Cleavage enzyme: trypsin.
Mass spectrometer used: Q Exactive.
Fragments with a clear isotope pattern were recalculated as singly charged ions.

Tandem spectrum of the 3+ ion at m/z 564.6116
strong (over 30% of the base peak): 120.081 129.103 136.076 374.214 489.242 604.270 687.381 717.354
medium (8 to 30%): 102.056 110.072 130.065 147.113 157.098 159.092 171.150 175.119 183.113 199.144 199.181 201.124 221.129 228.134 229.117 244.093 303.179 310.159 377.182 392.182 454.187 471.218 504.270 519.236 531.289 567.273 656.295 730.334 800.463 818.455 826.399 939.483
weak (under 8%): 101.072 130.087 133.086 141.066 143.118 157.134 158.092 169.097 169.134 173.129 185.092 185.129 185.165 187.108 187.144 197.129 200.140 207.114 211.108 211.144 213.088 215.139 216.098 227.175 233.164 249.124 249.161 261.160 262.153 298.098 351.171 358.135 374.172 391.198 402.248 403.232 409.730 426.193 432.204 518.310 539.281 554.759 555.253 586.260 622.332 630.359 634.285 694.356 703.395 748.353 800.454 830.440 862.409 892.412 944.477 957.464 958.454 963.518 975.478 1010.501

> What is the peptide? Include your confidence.
EVYLNENLIDDAGAR
Assignment confidence: 0.99
Competing matches: none

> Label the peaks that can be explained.
y1 +R at 175.119; y3 +GA at 303.179; y4 +A at 374.214; y5 +D at 489.242; y6 +D at 604.270; y7 +I at 717.354; y8 +L at 830.440; y9 +N at 944.477; b2 +EV at 229.117; b3 +Y at 392.182; b6 +LNE at 748.353; b8 +NL at 975.478; y1-NH3 at 158.092; y6-H2O at 586.260; b2-H2O at 211.108; b3-H2O at 374.172; b6-H2O at 730.334; b8-H2O at 957.464; b8-NH3 at 958.454; a1 at 102.056; a2 at 201.124; int. DAG at 244.093; int. NEN at 358.135; int. YLN at 391.198; int. LNEN at 471.218; imm Y at 136.076

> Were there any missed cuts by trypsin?
No missed cleavages.